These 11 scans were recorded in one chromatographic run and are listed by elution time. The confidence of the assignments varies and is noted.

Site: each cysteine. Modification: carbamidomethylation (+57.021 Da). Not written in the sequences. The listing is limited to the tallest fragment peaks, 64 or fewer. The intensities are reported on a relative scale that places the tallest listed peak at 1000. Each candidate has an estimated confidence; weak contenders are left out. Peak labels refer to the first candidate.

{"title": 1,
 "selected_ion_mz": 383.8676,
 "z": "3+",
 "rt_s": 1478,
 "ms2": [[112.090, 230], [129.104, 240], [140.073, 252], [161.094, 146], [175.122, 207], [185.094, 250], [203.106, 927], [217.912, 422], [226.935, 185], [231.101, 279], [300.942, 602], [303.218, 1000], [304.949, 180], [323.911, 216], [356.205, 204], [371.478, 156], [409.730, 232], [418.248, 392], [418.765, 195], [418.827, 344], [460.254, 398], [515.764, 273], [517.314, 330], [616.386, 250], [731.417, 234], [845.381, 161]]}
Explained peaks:
175.12  y1+
303.22  y2+
418.25  y3+
517.31  y4+
616.39  y5+
731.42  y6+
409.73  y7++
460.25  y8++
231.10  b2+
203.11  a2+
112.09  immonium R-NH3
Leading candidate: TETSDVVDKR (prob. 0.99)
Protein match: Guanylate kinase (gmk, A0A1D2LYA5) | Observed mass: 1148.581 Da | Order not shown by the fragments: T1-E2

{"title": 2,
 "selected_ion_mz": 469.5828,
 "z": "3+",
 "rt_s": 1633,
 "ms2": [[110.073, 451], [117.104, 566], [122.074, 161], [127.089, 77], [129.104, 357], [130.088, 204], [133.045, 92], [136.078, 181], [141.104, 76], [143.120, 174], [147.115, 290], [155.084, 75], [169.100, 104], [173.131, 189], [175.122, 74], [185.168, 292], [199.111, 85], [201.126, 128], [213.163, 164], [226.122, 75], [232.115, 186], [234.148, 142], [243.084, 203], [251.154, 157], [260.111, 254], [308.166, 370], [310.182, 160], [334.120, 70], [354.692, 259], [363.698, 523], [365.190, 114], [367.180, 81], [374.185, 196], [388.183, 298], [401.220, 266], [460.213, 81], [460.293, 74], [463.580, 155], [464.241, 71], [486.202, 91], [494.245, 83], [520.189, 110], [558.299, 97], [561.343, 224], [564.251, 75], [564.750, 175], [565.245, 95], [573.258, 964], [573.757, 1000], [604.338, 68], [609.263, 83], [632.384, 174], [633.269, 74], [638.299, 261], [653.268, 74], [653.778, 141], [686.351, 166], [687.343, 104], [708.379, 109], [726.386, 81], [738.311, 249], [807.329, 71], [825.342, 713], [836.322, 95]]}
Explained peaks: no ion series assigned
Leading candidate: no confident match
Observed mass: 1405.727 Da

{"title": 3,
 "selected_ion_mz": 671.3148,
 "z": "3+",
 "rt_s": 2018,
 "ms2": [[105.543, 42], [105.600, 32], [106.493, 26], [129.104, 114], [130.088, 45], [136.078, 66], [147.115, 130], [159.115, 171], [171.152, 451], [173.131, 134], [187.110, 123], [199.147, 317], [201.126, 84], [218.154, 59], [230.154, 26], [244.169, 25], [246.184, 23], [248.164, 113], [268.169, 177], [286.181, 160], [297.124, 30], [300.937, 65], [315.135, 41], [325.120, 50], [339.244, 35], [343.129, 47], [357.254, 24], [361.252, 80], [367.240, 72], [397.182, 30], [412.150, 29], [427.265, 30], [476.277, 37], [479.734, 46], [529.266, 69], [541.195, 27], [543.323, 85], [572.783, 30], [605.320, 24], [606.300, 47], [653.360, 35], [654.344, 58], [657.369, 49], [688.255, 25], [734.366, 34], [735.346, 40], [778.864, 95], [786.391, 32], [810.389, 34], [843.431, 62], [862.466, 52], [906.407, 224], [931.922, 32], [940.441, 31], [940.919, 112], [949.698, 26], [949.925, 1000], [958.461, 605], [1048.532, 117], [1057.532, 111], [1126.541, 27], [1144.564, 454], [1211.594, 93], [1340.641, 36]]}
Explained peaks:
147.12  y1+
248.16  y2+
361.25  y3+
476.28  y4+
605.32  y5+
734.37  y6+
862.47  y7+
1048.53  y9+
1211.59  y10+
606.30  y10++
1340.64  y11+
735.35  y12++
778.86  y13++
906.41  y16++
949.93  y17++
201.13  b2+
129.10  y1-H2O+
130.09  y1-NH3+
230.15  y2-H2O+
940.92  y17-H2O++
173.13  a2+
343.13  SN(-nh3)GT internal
136.08  immonium Y
Leading candidate: ISN(-nh3)GTSEEYGEKEEDLTK (prob. 0.70)
Observed mass: 2010.923 Da

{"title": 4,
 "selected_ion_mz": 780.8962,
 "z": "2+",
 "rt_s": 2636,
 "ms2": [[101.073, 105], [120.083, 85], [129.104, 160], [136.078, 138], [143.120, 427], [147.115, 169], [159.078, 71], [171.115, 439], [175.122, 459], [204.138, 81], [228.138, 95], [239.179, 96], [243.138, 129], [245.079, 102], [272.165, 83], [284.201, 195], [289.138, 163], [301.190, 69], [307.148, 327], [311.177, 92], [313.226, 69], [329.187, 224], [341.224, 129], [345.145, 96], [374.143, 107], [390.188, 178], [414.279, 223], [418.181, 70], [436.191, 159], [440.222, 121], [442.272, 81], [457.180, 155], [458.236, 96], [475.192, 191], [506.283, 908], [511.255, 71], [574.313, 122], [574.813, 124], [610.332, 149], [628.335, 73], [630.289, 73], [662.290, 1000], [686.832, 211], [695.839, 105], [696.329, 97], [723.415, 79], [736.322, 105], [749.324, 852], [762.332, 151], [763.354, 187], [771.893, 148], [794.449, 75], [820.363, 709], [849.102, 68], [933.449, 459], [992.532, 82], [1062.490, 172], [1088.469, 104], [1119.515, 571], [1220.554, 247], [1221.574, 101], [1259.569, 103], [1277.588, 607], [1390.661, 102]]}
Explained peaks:
147.12  y1+
307.15  y2+
436.19  y3+
662.29  y5+
749.32  y6+
820.36  y7+
933.45  y8+
1062.49  y9+
1119.52  y10+
1220.55  y11+
1277.59  y12+
1390.66  y13+
695.84  y13++
171.12  b2+
284.20  b3+
341.22  b4+
442.27  b5+
628.34  b7+
129.10  y1-H2O+
289.14  y2-H2O+
418.18  y3-H2O+
1259.57  y12-H2O+
630.29  y12-H2O++
686.83  y13-H2O++
610.33  b7-H2O+
723.42  b8-H2O+
794.45  b9-H2O+
143.12  a2+
313.23  a4+
414.28  a5+
771.89  prec-H2O++
159.08  GT internal
243.14  EL internal
272.17  IGT internal
329.19  IGTG internal
345.15  GTGE internal
Leading candidate: GIIGTGELASPEECK (prob. 0.99)
Observed mass: 1559.778 Da | Order not shown by the fragments: G1-I2, P11-E12

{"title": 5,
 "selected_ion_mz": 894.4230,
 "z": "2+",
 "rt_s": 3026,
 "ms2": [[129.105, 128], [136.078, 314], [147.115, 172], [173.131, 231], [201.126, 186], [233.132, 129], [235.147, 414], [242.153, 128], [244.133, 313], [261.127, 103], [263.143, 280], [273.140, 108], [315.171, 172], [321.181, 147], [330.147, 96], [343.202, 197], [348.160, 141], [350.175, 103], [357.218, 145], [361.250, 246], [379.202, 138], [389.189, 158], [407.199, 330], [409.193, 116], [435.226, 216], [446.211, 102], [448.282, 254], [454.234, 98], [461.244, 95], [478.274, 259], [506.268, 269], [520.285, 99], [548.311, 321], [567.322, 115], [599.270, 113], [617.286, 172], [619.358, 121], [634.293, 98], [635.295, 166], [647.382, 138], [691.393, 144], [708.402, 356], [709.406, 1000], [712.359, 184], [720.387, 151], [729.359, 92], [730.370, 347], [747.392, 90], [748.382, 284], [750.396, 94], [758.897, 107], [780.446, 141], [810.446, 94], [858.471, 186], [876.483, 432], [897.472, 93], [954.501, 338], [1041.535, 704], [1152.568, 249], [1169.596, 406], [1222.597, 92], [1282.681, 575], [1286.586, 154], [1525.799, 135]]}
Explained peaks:
409.19  y3+
750.40  y6+
1286.59  y11+
201.13  b2+
315.17  b3+
173.13  a2+
136.08  immonium Y
Leading candidate: SLNWGNDSYELVM(ox)SR as its M+1 isotope (prob. 0.50)
Observed mass: 1786.831 Da (M+1 peak)

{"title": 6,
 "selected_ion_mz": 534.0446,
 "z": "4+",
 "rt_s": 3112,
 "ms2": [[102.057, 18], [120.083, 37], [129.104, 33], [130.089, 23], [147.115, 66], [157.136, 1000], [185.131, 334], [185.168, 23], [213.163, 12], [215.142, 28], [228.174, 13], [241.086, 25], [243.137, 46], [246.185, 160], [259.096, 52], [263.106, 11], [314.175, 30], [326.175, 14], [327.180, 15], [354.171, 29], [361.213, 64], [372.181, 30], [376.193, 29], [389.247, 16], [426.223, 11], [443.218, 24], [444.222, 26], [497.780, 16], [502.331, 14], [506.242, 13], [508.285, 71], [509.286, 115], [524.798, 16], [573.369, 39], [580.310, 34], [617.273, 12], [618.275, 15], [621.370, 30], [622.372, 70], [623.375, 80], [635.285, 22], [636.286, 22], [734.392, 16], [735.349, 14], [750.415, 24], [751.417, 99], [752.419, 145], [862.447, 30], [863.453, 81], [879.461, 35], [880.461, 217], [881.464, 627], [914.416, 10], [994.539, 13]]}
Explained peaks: no ion series assigned
Leading candidate: no confident match
Observed mass: 2132.149 Da

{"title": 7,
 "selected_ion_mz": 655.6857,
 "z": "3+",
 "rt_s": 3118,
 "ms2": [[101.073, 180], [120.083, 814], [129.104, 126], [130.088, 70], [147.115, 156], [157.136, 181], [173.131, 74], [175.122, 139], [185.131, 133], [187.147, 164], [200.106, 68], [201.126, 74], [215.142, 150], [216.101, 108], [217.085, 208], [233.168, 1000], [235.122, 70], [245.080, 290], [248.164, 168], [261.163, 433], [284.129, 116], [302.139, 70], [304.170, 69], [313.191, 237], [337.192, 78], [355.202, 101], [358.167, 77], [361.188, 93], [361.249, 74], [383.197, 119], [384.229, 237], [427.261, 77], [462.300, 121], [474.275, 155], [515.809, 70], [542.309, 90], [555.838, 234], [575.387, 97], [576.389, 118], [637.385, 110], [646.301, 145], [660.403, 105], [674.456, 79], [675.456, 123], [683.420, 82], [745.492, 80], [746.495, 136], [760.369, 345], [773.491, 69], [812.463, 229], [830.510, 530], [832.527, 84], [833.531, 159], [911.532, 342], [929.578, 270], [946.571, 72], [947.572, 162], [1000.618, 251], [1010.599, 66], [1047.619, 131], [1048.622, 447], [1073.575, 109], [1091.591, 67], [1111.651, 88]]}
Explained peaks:
175.12  y1+
361.19  y3+
474.28  y4+
760.37  y7+
245.08  b2+
358.17  b3+
1091.59  b10+
1073.58  b10-H2O+
217.09  a2+
Leading candidate: DEIAPHTLLTINGDIADR as its M+1 isotope (prob. 0.90)
Protein match: tRNA-dihydrouridine synthase (dusC, A0A1D2KS62) | Observed mass: 1964.035 Da (M+1 peak) | Order not shown by the fragments: D1-E2, A4-T10, N12-D14, A16-D17

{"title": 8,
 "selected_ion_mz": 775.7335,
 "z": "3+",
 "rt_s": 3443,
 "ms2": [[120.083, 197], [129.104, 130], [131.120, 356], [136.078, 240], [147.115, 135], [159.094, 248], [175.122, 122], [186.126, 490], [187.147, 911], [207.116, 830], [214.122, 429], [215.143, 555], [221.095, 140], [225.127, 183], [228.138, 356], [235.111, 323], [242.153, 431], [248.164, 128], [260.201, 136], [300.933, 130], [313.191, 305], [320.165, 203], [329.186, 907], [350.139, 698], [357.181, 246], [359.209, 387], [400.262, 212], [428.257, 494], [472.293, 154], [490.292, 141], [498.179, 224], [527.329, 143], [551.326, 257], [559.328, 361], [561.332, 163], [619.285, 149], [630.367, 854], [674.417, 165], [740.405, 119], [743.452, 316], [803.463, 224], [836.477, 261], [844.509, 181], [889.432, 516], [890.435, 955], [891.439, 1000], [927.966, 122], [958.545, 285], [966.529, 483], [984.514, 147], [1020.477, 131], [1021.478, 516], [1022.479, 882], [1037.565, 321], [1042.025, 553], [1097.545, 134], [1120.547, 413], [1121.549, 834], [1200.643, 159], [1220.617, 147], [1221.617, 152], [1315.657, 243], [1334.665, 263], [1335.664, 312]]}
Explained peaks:
147.12  y1+
260.20  y2+
551.33  y4+
836.48  y6+
927.97  y14++
984.51  y15++
1042.03  y16++
242.15  b2+
357.18  b3+
129.10  y1-H2O+
1097.55  y17-NH3++
225.13  b2-NH3+
329.19  a3+
120.08  immonium F
136.08  immonium Y
159.09  immonium W
Leading candidate: LQDLEQERDDFVWVYQLK as its M+1 isotope (prob. 0.90)
Observed mass: 2324.179 Da (M+1 peak) | Order not shown by the fragments: L1-Q2, E5-V12, W13-V14, Y15-Q16

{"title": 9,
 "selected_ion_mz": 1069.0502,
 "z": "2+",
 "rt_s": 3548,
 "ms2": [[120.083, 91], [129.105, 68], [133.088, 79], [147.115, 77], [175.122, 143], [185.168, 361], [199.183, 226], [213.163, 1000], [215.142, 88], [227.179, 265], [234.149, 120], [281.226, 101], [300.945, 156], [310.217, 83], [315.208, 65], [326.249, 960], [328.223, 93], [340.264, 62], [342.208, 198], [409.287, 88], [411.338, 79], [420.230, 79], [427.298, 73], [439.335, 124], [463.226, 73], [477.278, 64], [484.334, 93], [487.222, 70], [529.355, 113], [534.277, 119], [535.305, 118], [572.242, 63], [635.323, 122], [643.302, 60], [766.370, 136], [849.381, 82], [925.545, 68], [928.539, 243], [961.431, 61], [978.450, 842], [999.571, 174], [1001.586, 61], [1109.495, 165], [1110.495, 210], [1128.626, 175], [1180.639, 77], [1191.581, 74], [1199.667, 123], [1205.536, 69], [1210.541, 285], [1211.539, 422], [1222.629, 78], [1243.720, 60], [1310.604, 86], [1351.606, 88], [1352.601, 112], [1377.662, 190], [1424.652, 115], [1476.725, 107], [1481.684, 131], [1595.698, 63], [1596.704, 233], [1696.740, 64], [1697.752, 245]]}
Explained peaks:
147.12  y1+
234.15  y2+
420.23  y3+
534.28  y4+
635.32  y5+
766.37  y6+
978.45  y8+
1109.50  y9+
1210.54  y10+
1424.65  y12+
1595.70  y14+
1696.74  y15+
213.16  b2+
326.25  b3+
439.34  b4+
925.55  b9+
129.11  y1-H2O+
961.43  y8-NH3+
185.17  a2+
411.34  a4+
199.18  IL-CO internal
215.14  LT internal
227.18  IL internal
340.26  ILL internal
1110.50  y9+ isotope
1211.54  y10+ isotope
1596.70  y14+ isotope
1697.75  y15+ isotope
Leading candidate: VILLTNGN(deam)VTMPDMTNWSK as its M+2 isotope (prob. 0.80); else VILLTN(deam)GNVTMPDMTNWSK as its M+2 isotope (prob. 0.10)
Protein match: Penicillin-binding protein (BTBSAS_30099, A0A1D2KPS3) | Observed mass: 2136.086 Da (M+2 peak)

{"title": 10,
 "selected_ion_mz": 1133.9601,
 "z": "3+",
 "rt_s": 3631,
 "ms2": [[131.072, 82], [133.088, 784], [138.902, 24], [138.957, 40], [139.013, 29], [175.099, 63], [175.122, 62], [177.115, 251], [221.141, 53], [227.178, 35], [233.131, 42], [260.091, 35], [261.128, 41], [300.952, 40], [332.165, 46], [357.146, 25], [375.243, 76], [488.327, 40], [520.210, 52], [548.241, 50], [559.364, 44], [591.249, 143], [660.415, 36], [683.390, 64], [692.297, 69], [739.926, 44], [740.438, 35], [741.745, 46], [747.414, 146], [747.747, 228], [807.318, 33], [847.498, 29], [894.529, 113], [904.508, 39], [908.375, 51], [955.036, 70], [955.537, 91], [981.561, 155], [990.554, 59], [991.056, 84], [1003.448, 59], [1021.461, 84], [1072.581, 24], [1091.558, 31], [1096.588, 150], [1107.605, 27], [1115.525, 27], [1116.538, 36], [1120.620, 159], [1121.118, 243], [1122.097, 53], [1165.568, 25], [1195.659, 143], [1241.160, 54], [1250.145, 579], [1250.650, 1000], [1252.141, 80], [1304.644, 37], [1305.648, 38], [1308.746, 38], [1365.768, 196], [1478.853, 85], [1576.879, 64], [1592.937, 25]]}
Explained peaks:
175.12  y1+
1365.77  b14+
683.39  b14++
1478.85  b15+
739.93  b15++
Leading candidate: VAEQGISVKITPAAIDVVASAGFDPEYGARPIR as its M+2 isotope (prob. 0.30)
Observed mass: 3398.858 Da (M+2 peak)

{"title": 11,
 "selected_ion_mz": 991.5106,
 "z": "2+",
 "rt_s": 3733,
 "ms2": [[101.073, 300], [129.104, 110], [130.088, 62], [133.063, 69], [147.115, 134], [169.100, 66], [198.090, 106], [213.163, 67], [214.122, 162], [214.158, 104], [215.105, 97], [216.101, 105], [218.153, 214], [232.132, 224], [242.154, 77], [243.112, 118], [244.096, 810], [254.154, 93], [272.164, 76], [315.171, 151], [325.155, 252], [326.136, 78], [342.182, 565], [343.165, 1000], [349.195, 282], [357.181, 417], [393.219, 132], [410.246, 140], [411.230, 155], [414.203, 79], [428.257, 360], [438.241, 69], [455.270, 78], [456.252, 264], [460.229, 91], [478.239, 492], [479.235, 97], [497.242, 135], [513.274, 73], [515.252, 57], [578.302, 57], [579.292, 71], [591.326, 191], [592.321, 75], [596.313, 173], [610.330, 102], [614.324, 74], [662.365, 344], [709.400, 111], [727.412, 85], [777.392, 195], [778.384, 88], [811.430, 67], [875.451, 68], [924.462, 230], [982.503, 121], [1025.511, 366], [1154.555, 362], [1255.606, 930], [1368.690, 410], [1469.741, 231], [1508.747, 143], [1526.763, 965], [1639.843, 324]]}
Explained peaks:
147.12  y1+
218.15  y2+
349.20  y3+
478.24  y4+
591.33  y5+
662.37  y6+
777.39  y7+
924.46  y8+
1025.51  y9+
1154.56  y10+
1255.61  y11+
1368.69  y12+
1469.74  y13+
1526.76  y14+
1639.84  y15+
215.11  b2+
343.17  b3+
456.25  b4+
513.27  b5+
614.32  b6+
727.41  b7+
129.10  y1-H2O+
130.09  y1-NH3+
460.23  y4-H2O+
1508.75  y14-H2O+
875.45  y16-H2O++
325.16  b3-H2O+
326.14  b3-NH3+
438.24  b4-H2O+
596.31  b6-H2O+
709.40  b7-H2O+
811.43  b8-NH3+
315.17  a3+
428.26  a4+
982.50  prec-H2O++
214.16  QI-CO internal
216.10  N(deam)Q-CO internal
242.15  QI internal
244.10  N(deam)Q internal
254.15  IGT-H2O internal
272.16  IGT internal
357.18  N(deam)QI internal
414.20  N(deam)QIG internal
101.07  immonium Q
Leading candidate: VN(deam)QIGTLTETFDAIEMAK (prob. 0.90); else VNQ(deam)IGTLTETFDAIEMAK (prob. 0.10)
These differ only in where the modification sits.
Observed mass: 1981.007 Da | Order not shown by the fragments: V1-N2

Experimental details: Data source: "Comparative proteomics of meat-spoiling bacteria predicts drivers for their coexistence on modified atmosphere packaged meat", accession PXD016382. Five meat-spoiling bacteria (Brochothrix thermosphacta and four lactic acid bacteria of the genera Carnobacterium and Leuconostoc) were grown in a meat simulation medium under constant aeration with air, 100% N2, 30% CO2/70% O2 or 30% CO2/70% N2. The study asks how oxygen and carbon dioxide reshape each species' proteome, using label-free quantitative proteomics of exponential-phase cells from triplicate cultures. Conditions of this sample: material: bacterial cells; medium: meat simulation medium; time: exponential growth phase. Cleavage enzyme: trypsin. Fragmentation: HCD; instrument: Q Exactive HF-X.